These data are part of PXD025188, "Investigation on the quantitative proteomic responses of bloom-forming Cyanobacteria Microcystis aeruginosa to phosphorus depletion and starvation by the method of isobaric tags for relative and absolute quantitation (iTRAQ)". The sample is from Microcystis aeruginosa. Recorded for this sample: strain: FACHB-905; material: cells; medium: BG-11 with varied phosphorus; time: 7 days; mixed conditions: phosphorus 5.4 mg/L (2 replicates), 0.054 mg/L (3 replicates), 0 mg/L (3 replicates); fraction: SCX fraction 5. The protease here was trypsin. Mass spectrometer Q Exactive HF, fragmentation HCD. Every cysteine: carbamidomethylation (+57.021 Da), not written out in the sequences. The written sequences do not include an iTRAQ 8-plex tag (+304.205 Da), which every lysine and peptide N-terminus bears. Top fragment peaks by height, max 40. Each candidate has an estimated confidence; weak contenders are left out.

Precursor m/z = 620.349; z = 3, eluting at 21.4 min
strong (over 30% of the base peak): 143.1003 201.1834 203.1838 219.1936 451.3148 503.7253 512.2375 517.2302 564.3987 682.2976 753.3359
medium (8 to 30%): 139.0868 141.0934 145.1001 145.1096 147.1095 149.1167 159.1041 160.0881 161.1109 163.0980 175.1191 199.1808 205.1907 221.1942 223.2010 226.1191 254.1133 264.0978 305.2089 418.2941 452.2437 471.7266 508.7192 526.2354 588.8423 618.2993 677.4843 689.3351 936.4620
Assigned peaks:
- 305.2089: whole tag
- 451.3148: y1
- 452.2437: b1
- 564.3987: y2
- 618.2993: b3-CH4SO
- 677.4843: y3
- 682.2976: b3
- 689.3351: b4-CH4SO
- 753.3359: b4
Shortlist:
#1 M[Oxidation]DDAQTSLLLK (prob. 0.99)
Modifications: oxidation on M1
Chemical formula: C66[13C]14H139N19[15N]2O26S
Explained intensity: 31%
Protein: YlqD protein (MAE_58860, B0JJ00)
Precursor neutral mass: 1858.025 Da
Order taken from the database: Q5-L8